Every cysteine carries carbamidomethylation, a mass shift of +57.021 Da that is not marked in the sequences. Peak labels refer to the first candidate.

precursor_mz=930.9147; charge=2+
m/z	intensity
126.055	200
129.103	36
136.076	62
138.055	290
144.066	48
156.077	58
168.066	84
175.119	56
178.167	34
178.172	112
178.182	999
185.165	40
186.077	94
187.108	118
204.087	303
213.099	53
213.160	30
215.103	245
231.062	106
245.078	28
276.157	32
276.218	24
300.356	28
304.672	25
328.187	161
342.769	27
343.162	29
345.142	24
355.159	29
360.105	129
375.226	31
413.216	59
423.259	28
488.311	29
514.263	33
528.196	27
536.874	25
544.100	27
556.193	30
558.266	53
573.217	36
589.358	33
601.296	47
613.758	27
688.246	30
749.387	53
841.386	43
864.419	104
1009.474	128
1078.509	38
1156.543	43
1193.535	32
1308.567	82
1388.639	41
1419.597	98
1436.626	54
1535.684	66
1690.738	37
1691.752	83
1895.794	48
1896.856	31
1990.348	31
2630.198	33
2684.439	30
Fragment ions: 156.077: y1 +H; 213.099: y2 +G; 413.216: y4 +SL; 514.263: y5 +T; 601.296: y6 +S; 1388.639: y13; 231.062: b2 +DD; 360.105: b3 +E
Possible sequences:
* DDEITQDENTVSTSLGH [very likely, 90%]
Intensity explained: 10%; Bond coverage: 8 of 16; Observed mass: 1859.815 Da; Specificity: one end was not made by the enzyme

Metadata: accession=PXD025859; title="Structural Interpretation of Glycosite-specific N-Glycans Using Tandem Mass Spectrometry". Sample details: organism: Mus musculus; material: brain; treatment: fucosidase. Proteins were proteolysed with trypsin. Precursors were fragmented using HCD; instrument: Orbitrap Fusion Lumos.